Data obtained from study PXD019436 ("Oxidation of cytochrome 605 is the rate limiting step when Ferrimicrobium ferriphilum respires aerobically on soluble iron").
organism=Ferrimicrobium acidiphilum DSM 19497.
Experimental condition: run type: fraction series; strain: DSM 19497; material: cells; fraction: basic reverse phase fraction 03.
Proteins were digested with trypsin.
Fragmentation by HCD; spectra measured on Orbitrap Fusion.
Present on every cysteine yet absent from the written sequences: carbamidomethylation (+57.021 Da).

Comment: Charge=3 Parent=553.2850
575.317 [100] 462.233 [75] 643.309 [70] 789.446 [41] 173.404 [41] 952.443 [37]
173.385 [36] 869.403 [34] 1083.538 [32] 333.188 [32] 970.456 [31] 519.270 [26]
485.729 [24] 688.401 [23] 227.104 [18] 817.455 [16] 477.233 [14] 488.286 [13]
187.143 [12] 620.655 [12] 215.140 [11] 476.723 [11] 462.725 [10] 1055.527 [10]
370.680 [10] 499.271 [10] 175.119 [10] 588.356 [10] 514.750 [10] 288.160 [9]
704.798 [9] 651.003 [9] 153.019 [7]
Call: LRDEQ[Deamidated]PETLLEASR
Posterior probability: 95%
Runners-up: -
Mods: deamidation on Q5
Monoisotopic mass: 1656.8319 Da
Precursor mass error: +0.8 ppm
Backbone bonds with an ion: 8 of 13
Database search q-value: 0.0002
Protein's organism: Ferrimicrobium acidiphilum
Observed mass: 1656.833 Da
Stretches of unproven order: L1-Q5, A12-S13
Assignments: {"y5": 575.317, "y4": 462.233, "b5": 643.309, "y7": 789.446, "b8-H2O": 952.443, "b7": 869.403, "b9": 1083.538, "y3": 333.188, "b8": 970.456, "b8++": 485.729, "y6": 688.401, "int. Q[Deamidated]P": 227.104, "int. TL-CO": 187.143, "int. TL": 215.140, "b8-H2O++": 476.723, "b6++": 370.680, "y9-H2O++": 499.271, "y1": 175.119, "y5++": 288.160}